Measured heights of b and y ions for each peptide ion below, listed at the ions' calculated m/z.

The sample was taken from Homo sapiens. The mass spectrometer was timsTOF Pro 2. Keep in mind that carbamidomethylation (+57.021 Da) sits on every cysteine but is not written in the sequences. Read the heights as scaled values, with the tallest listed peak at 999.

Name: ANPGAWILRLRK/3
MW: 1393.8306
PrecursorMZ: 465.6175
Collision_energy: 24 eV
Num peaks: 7
416.298 109 y3
492.827 85 y7^2
528.345 84 y8^2
546.819 62 b10^2
556.856 141 y9^2
605.383 999 y10^2
662.404 68 y11^2

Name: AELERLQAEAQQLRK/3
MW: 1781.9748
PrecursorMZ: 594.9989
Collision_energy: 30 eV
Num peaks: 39
201.087 67 b2
272.682 76 y4^2
303.214 70 y2
314.171 76 b3
336.711 116 y5^2
356.703 84 b6^2
372.230 182 y6^2
416.298 119 y3
420.732 349 b7^2
436.751 157 y7^2
443.214 39 b4
456.251 131 b8^2
472.270 187 y8^2
520.772 302 b9^2
536.299 126 y9^2
544.357 367 y4
556.291 129 b10^2
592.841 81 y10^2
599.315 78 b5
620.320 92 b11^2
670.891 235 y11^2
672.415 421 y5
684.349 38 b12^2
712.399 207 b6
735.413 483 y12^2
740.891 65 b13^2
743.452 610 y6
791.955 999 y13^2
818.942 108 b14^2
840.457 117 b7
856.476 276 y14^2
872.495 219 y7
911.495 138 b8
943.532 148 y8
1040.537 144 b9
1071.591 25 y9
1111.574 65 b10
1184.675 26 y10
1239.633 54 b11

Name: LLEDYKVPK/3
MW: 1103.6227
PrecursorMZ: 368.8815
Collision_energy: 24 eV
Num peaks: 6
244.166 770 y2
343.234 999 y3
471.329 892 y4
634.392 404 y5
749.419 801 y6
878.462 381 y7

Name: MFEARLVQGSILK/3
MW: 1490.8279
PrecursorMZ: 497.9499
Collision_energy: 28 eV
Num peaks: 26
260.197 186 y2
279.116 60 b2
373.281 58 y3
374.694 60 b6^2
408.159 50 b3
424.228 11 b7^2
460.313 43 y4
507.327 120 y9^2
516.768 54 b9^2
517.334 147 y5
542.846 291 y10^2
560.284 54 b10^2
607.367 833 y11^2
635.297 58 b5
645.393 276 y6
680.901 999 y12^2
744.461 42 y7
748.381 36 b6
847.449 54 b7
857.545 43 y8
975.508 45 b8
1013.647 51 y9
1032.530 50 b9
1084.684 48 y10
1119.562 35 b10
1232.646 32 b11

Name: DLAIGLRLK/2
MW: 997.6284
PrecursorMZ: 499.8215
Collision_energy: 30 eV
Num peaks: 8
260.197 421 y2
300.155 969 b3
416.298 345 y3
470.261 67 b5
529.382 999 y4
699.488 947 y6
739.446 157 b7
852.530 230 b8

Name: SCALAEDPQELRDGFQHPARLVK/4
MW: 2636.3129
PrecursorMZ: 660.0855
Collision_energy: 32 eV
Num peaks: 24
246.181 280 y2
248.070 660 b2
319.107 754 b3
342.232 298 y6^2
410.761 473 y7^2
432.191 549 b4
474.791 485 y8^2
503.228 421 b5
515.366 432 y4
576.835 561 y10^2
683.456 999 y6
747.298 321 b7
768.942 438 y13^2
820.515 456 y7
833.463 625 y14^2
897.492 409 y15^2
946.018 783 y16^2
948.574 164 y8
972.409 345 b9
1003.532 812 y17^2
1068.053 403 y18^2
1103.572 508 y19^2
1267.691 456 y11
1275.648 427 y22^2

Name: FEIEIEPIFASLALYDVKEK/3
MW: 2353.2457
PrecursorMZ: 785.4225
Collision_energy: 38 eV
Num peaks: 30
277.118 334 b2
390.202 163 b3
404.250 394 y3
503.319 373 y4
519.245 433 b4
583.327 519 y10^2
618.346 249 y5
632.329 270 b5
692.380 386 y12^2
748.922 446 y13^2
761.372 171 b6
781.409 724 y6
797.448 424 y14^2
858.424 347 b7
861.969 450 y15^2
894.493 990 y7
918.511 501 y16^2
965.530 480 y8
971.508 291 b8
983.033 523 y17^2
1039.575 999 y18^2
1040.056 352 b18^2
1078.614 296 y9
1104.577 326 b19^2
1118.577 137 b9
1165.646 47 y10
1236.683 244 y11
1276.646 150 b11
1383.752 163 y12
1593.889 180 y14

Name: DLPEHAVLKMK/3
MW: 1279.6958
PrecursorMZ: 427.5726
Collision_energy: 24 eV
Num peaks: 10
229.118 376 b2
278.153 771 y2
406.248 679 y3
478.273 913 y8^2
519.332 826 y4
526.800 999 y9^2
618.401 512 y5
689.438 752 y6
826.497 771 y7
955.539 512 y8

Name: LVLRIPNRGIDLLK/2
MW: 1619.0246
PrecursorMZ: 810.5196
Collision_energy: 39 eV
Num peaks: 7
482.345 613 b4
658.413 733 y6
814.515 266 y7
962.626 533 b8
1132.731 932 b10
1138.694 293 y10
1247.758 999 b11

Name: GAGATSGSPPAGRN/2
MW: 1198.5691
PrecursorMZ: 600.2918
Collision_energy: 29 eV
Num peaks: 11
358.172 440 b5
445.204 713 b6
514.273 613 y5
589.258 593 b8
611.326 659 y6
698.358 539 y7
755.379 533 y8
783.363 546 b10
842.411 919 y9
943.459 999 y10
1014.496 473 y11

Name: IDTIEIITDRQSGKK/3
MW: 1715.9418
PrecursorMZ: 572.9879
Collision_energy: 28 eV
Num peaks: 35
229.118 113 b2
274.164 12 y5^2
275.208 13 y2
330.166 147 b3
332.229 11 y3
352.214 23 y6^2
409.728 42 y7^2
419.261 17 y4
443.250 38 b4
460.251 75 y8^2
516.793 120 y9^2
547.320 22 y5
572.293 83 b5
573.336 302 y10^2
585.822 1 b10^2
637.857 841 y11^2
649.851 14 b11^2
685.377 22 b6
694.399 346 y12^2
703.421 58 y6
744.923 999 y13^2
785.925 22 b14^2
798.461 9 b7
802.436 985 y14^2
818.448 25 y7
899.508 8 b8
919.496 67 y8
1014.535 7 b9
1032.580 47 y9
1145.664 17 y10
1170.636 3 b10
1274.706 15 y11
1385.727 9 b12
1387.790 1 y12
1442.749 6 b13

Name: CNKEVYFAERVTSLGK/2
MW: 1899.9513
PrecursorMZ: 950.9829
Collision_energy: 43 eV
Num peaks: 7
317.218 999 y3
532.218 522 b4
631.287 430 b5
794.350 553 b6
1107.616 653 y10
1270.679 484 y11
1498.790 69 y13